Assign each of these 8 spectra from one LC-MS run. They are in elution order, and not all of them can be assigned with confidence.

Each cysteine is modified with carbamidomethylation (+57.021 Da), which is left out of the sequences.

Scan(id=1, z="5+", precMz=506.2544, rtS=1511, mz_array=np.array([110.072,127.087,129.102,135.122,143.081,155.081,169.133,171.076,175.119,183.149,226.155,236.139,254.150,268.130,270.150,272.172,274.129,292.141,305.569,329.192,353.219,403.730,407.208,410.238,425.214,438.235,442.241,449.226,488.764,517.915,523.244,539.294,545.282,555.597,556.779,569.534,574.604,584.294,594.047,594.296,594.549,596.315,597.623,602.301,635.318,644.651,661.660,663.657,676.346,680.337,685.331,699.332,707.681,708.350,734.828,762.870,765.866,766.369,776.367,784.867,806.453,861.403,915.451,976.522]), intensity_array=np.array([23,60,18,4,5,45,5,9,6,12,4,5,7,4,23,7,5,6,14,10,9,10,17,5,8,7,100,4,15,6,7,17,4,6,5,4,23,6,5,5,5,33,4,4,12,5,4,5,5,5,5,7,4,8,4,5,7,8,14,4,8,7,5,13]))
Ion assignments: y1 (175.119); y2 (272.172); y3 (329.192); y4 (442.241); y5 (539.294); y5++ (270.150); y6 (596.315); y8 (806.453); y8++ (403.730); y10 (976.522); y10++ (488.764); y15++ (708.350); y16++ (765.866); y21+++ (661.660); b2 (155.081); b3 (254.150); b6 (545.282); b7 (602.301); b12++ (556.779); b17++ (776.367); b17+++ (517.915); b18+++ (555.597); b19++ (861.403); b19+++ (574.604); b21+++ (644.651); b22+++ (663.657); y4-NH3 (425.214); b3-H2O (236.139); b7-H2O (584.294); b16-NH3++ (699.332); a2 (127.087); a3 (226.155); P[Oxidation]G-CO internal (143.081); P[Oxidation]G internal (171.076); GPP[Oxidation] internal (268.130); GPH internal (292.141); P[Oxidation]GPIG internal (438.235); imm(H) (110.072); y16++ iso1 (766.369)
Possible sequences:
#1 GPVGPHGPP[Oxidation]GKDGTSGHP[Oxidation]GPIGPP[Oxidation]GPR, probability 70%

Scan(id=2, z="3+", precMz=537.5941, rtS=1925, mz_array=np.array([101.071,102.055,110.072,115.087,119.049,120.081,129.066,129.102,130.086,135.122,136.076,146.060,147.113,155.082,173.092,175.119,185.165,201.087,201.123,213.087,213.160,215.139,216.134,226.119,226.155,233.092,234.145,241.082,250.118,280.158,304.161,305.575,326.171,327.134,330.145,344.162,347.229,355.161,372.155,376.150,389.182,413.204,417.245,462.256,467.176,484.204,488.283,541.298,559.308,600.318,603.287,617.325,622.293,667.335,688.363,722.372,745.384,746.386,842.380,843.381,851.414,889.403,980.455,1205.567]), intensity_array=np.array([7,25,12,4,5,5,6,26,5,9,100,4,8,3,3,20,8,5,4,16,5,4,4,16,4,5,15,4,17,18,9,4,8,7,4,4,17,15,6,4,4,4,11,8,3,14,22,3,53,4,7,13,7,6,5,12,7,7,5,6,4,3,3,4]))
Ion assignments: y1 (147.113); y2 (234.145); y3 (347.229); y4 (462.256); y5 (559.308); y5++ (280.158); y6 (722.372); y7 (851.414); y8 (980.455); y10 (1205.567); y10++ (603.287); y11++ (667.335); b7 (889.403); y1-H2O (129.102); y1-NH3 (130.086); y2-H2O (216.134); y5-H2O (541.298); b3-NH3 (389.182); a2 (250.118); LS internal (201.123); PD internal (213.087); PQ internal (226.119); KP internal (226.155); PDL internal (326.171); PQE internal (355.161); YPD internal (376.150); PDLS internal (413.204); PQEE internal (484.204); imm(Q) (101.071); imm(E) (102.055); imm(Y) (136.076)
Possible sequences:
#1 NYKPQEEYPDLSK, probability 99%
Chemical formula: C72H107N17O25
Calculated mass: 1609.7624 Da
Matched intensity: 66%
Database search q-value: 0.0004
Species: Mus musculus
Specificity: one end was not made by the enzyme

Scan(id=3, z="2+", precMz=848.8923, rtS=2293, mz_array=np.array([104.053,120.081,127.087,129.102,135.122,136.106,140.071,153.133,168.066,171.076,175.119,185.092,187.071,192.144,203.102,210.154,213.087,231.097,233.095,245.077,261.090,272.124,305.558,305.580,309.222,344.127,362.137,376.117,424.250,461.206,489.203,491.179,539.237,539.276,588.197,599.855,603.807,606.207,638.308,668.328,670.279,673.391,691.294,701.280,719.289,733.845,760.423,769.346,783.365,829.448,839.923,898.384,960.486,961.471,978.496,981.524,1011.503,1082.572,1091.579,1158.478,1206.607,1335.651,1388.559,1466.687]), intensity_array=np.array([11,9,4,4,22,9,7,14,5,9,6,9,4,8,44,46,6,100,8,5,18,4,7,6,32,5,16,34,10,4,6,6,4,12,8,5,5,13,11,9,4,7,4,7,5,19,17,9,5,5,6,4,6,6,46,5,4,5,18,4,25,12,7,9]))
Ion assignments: y1 (153.133); y2 (210.154); y3 (309.222); y4 (424.250); y5 (539.276); y6 (673.391); y7 (760.423); y9 (978.496); y10 (1091.579); y11 (1206.607); y11++ (603.807); y12 (1335.651); y12++ (668.328); y13 (1466.687); y13++ (733.845); b2 (231.097); b3 (362.137); b4 (491.179); b5 (606.207); b6 (719.289); b12 (1388.559); y1-H2O (135.122); y1-NH3 (136.106); y2-H2O (192.144); y8-H2O (829.448); y9-H2O (960.486); y9-NH3 (961.471); b2-H2O (213.087); b3-H2O (344.127); b5-H2O (588.197); b6-H2O (701.280); a2 (203.102); a6 (691.294); EM-CO internal (233.095); ED internal (245.077); EM internal (261.090); DVG internal (272.124); MED internal (376.117); MEDL internal (489.203); imm(M) (104.053)
Possible sequences:
#1 TEMEDLMSSK[Label:13C(6)]DDVGK[Label:13C(6)], probability 99%
Chemical formula: C55[13C]12H113N17O29S2
Calculated mass: 1695.7734 Da
Matched intensity: 82%
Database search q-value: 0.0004
Species: Mus musculus

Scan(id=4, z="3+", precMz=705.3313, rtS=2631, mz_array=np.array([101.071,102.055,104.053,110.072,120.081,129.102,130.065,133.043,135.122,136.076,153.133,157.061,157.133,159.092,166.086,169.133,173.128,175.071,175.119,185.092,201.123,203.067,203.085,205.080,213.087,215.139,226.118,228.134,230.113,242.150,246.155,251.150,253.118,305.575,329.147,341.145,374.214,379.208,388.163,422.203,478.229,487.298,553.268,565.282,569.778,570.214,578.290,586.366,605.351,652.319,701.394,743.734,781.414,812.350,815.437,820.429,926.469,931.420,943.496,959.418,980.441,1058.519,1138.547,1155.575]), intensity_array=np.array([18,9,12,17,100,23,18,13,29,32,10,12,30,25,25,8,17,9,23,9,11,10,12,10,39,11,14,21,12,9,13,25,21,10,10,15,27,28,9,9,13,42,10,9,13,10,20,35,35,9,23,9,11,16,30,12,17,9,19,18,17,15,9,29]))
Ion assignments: y1 (175.119); y2 (246.155); y3 (374.214); y4 (487.298); y5 (586.366); y6 (701.394); y7 (815.437); y8 (943.496); y9 (1058.519); y10 (1155.575); y10++ (578.290); b2 (251.150); b3 (379.208); b4 (565.282); b5 (652.319); b6 (812.350); b7 (959.418); y8-NH3 (926.469); y10-NH3 (1138.547); y10-NH3++ (569.778); a7 (931.420); PD-CO internal (185.092); PD internal (213.087); IQ internal (242.150); NDV internal (329.147); PDQ internal (341.145); PDQND internal (570.214); imm(Q) (101.071); imm(H) (110.072); imm(F) (120.081); imm(C(cam)) (133.043); imm(W) (159.092)
Possible sequences:
#1 LHQWSCFPDQNDVIQAR, probability 99%
Chemical formula: C92H136N28O28S
Calculated mass: 2112.9800 Da
Matched intensity: 59%
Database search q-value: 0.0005
Species: Mus musculus
Specificity: one end was not made by the enzyme

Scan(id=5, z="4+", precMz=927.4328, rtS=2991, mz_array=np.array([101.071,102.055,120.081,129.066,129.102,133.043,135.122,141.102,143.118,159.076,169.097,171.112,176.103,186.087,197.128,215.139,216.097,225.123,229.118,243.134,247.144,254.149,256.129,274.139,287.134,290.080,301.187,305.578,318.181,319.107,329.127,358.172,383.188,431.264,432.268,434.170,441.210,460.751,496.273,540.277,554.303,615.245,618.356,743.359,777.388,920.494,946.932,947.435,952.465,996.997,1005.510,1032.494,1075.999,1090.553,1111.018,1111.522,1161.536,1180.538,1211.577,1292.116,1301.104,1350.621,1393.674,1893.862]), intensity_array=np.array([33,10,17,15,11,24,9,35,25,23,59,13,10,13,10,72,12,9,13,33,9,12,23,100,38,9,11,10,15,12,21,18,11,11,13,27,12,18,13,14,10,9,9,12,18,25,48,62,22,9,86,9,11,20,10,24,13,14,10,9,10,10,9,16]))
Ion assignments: y29+++ (1111.522); b2 (159.076); b3 (216.097); imm(Q) (101.071); imm(C(cam)) (133.043)
Possible sequences:
#1 TGGTGPSSDAGWGCMLRCGQMMLAQALICRHLGR as its M+1 isotope, probability 30%

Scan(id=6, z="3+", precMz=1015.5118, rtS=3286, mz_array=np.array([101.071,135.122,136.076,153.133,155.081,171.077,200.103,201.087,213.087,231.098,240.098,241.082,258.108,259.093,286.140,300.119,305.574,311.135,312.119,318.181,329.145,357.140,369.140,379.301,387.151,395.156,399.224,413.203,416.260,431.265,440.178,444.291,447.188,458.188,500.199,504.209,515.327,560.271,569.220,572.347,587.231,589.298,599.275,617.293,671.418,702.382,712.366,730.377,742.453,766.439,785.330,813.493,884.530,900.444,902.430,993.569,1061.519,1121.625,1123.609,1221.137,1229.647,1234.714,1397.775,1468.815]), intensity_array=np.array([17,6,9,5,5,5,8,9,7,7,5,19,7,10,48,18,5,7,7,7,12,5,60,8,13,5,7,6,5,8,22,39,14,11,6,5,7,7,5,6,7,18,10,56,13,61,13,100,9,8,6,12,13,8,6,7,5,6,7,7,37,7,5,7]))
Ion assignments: y1 (153.133); y3 (379.301); y7 (766.439); y9 (993.569); y10 (1121.625); y11 (1234.714); y12 (1397.775); y13 (1468.815); y21++ (1123.609); y23++ (1229.647); b2 (259.093); b3 (387.151); b4 (458.188); b5 (587.231); y1-H2O (135.122); y8-H2O++ (431.265); y23-NH3++ (1221.137); b2-H2O (241.082); b3-H2O (369.140); b4-H2O (440.178); b5-H2O (569.220); a2 (231.098); VAD internal (286.140); EQA-H2O internal (311.135); EQA internal (329.145); PDGTE internal (500.199); imm(Q) (101.071); imm(Y) (136.076)
Possible sequences:
#1 EEQAEPDGTEVADK[Label:13C(6)]AAYLQNLNSADLLK[Label:13C(6)], probability 90%
Chemical formula: C117[13C]12H206N34O50
Calculated mass: 3043.5025 Da
Matched intensity: 42%
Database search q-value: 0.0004
Species: Mus musculus

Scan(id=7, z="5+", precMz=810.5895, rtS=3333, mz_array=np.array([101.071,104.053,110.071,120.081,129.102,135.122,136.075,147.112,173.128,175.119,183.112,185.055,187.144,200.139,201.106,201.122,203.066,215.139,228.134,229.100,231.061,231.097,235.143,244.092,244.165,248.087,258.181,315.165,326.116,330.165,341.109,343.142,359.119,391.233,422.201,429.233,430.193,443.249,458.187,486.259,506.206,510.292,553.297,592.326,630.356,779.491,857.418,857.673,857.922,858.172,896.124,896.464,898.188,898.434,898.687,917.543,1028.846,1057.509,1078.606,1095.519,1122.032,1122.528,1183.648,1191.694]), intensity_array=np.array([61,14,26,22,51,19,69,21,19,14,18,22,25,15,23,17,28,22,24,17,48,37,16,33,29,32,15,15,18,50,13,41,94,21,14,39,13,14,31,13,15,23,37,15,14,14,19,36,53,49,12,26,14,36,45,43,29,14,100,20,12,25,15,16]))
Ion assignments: y1 (147.112); y8 (917.543); y10 (1183.648); y10++ (592.326); y18++ (1057.509); y19++ (1122.032); y26+++ (1028.846); b2 (231.061); b3 (359.119); b4 (458.187); y1-H2O (129.102); b3-H2O (341.109); a2 (203.066); a4 (430.193); PMN internal (343.142); YPMN internal (506.206); imm(Q) (101.071); imm(M) (104.053); imm(H) (110.071); imm(Y) (136.075); y19++ iso1 (1122.528)
Possible sequences:
#1 DDQVYPMNPPKYDKIEDMAMMTHLHEPAVLYNLK as its M+2 isotope, probability 80%
#2 DDQVYPMN[Deamidated]PPKYDKIEDMAMMTHLHEPAVLYNLK as its M+1 isotope, probability 5%
Species: Mus musculus

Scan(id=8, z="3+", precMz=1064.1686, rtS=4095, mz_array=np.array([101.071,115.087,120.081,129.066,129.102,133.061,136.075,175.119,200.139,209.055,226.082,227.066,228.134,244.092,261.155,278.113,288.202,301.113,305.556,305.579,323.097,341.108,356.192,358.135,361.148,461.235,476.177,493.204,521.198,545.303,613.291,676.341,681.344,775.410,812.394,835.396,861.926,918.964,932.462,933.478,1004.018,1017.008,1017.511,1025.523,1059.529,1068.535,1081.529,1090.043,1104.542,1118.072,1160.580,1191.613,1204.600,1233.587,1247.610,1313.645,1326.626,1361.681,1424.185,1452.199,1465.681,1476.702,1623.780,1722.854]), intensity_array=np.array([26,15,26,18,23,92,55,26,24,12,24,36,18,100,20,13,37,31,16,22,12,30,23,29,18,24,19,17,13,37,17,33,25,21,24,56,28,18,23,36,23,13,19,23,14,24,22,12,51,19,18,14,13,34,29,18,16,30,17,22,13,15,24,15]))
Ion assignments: y1 (175.119); y2 (288.202); y5 (545.303); y6 (676.341); y7 (775.410); y9 (933.478); y11 (1104.542); y12 (1233.587); y13 (1361.681); y13++ (681.344); y14 (1476.702); y15 (1623.780); y15++ (812.394); y16 (1722.854); y16++ (861.926); b2 (244.092); b3 (301.113); b4 (358.135); b5 (521.198); b2-H2O (226.082); b2-NH3 (227.066); b4-NH3 (341.108); a5 (493.204); GA internal (129.066); GGY internal (278.113); imm(Q) (101.071); imm(F) (120.081); imm(Y) (136.075)
Possible sequences:
#1 DQGGYEDFVEGLRVFDKEGNGTVMGAELR as its M+2 isotope, probability 99%
Chemical formula: C137H210N38O48S
Calculated mass: 3187.4880 Da
Matched intensity: 52%
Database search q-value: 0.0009
Species: Mus musculus

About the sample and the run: Organism of origin: Mus musculus. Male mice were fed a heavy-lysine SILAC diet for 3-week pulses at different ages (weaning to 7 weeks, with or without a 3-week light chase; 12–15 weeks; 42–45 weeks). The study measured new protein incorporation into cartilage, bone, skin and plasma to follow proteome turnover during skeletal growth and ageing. Recorded for this sample: treatment: pulsed SILAC heavy lysine diet. For digestion, trypsin was used. The experiment used HCD for fragmentation.